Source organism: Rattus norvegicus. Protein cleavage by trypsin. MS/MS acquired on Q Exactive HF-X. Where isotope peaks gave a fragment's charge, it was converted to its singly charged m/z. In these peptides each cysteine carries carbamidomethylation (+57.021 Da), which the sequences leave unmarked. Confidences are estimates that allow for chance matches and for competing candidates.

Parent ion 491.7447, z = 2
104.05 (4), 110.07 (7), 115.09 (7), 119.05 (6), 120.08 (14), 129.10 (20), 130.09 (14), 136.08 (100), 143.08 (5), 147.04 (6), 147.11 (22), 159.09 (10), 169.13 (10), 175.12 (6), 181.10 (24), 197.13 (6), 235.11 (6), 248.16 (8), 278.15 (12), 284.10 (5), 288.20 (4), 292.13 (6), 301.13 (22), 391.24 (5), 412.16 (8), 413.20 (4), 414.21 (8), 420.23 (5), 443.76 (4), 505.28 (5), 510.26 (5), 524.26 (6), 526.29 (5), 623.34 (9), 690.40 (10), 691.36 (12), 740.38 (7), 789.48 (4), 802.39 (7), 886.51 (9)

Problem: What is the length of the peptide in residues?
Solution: Number of residues: 7.

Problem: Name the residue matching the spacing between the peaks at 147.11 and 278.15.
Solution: The gap amounts to 131.04; the matching residue is methionine (M) at residue mass 131.04.

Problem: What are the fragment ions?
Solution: 147.11 = y1+, 278.15 = y2+, 391.24 = y3+, 505.28 = y4+, 691.36 = y5+, 292.13 = b2+, 129.10 = y1-H2O+, 130.09 = y1-NH3+, 802.39 = y6-NH3+, 301.13 = internal WN, 414.21 = internal WNI, 104.05 = M immonium, 136.08 = Y immonium, 159.09 = W immonium

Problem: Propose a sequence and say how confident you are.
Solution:
- YQWNIMK (0.99)